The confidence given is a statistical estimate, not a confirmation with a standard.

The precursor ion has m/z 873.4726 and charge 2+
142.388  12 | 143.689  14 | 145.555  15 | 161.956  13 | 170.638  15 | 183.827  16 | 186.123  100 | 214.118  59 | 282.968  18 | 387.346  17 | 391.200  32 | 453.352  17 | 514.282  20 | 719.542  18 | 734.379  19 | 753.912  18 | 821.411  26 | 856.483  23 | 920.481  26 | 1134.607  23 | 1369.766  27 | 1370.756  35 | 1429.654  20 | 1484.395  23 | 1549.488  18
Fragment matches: 391.20 = y3 +PM(ox)K | 734.38 = y7 | 821.41 = y8 +S | 920.48 = y9 +V | 1134.61 = y11 +TL | 214.12 = b2 +NV | 856.48 = y9-CH4SO | 1369.77 = y14-CH4SO | 186.12 = a2
Top hit: NVVDAITLVSASGKPM(ox)K, good, 90%
Modified residues: oxidation on M16 | Calculated mass: 1744.9393 Da | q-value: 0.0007 | Species: Flavobacterium johnsoniae | Measured neutral mass: 1744.931 Da | Residues whose order the peaks leave open: N1-V2, V3-I6, T7-L8, A11-K14, P15-K17

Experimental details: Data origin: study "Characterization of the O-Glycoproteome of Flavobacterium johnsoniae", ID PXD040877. Species of origin: Flavobacterium johnsoniae UW101. Conditions of this sample: strain: UW101; material: soluble fraction; extract: SDS-PAGE gel bands, trypsin digest. Enzyme: trypsin. Recorded on Orbitrap Fusion Lumos.